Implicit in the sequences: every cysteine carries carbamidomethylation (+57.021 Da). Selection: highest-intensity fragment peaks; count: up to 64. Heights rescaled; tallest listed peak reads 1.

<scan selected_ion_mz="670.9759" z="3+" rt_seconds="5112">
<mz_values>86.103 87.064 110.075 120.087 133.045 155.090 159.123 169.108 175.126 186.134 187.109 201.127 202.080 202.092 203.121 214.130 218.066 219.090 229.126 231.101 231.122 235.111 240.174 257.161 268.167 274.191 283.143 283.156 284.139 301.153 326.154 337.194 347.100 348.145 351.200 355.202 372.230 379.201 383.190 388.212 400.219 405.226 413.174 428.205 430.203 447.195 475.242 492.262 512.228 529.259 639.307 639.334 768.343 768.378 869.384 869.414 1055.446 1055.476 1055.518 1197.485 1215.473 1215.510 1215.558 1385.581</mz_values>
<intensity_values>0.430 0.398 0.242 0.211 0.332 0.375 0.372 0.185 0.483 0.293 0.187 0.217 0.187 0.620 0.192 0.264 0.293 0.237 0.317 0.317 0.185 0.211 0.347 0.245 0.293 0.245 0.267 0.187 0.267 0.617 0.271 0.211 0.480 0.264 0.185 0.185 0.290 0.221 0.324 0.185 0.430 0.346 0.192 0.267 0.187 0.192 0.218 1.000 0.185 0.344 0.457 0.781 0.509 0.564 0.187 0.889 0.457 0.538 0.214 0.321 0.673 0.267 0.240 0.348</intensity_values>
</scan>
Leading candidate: VSNVEPGLCGETEFSMVR
Match probability: 0.99
Next best: none close
PTMs: only the fixed ones; Chemical formula: C84H135N23O30S2; Precursor error: -6.4 ppm; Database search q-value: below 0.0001; Observed mass: 2009.906 Da; Order not shown by the fragments: V1-S2, G7-L8, G10-E11, V17-R18
What each peak is: 133.045 is immonium C(cam) | 187.109 is b2 | 203.121 is y3^2 | 257.161 is y2-NH3 | 268.167 is int(PGL) | 274.191 is y2 | 283.143 is b3-H2O | 301.153 is b3 | 347.100 is int(CGE) | 372.230 is a4 | 383.190 is b4-NH3 | 388.212 is y3-NH3 | 400.219 is b4 | 405.226 is y3 | 475.242 is y4-NH3 | 492.262 is y4 | 512.228 is b5-NH3 | 529.259 is b5 | 639.334 is y5 | 768.378 is y6 | 869.414 is y7 | 1055.476 is y9 | 1197.485 is y10-H2O | 1215.510 is y10 | 1385.581 is y12

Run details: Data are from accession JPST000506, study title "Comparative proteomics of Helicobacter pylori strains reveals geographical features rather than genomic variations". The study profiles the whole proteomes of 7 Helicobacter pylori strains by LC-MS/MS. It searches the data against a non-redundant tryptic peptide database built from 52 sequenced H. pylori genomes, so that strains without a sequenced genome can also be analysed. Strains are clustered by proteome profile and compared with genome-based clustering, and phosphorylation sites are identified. Sample details: organism: Helicobacter pylori. Proteolytic enzyme: trypsin.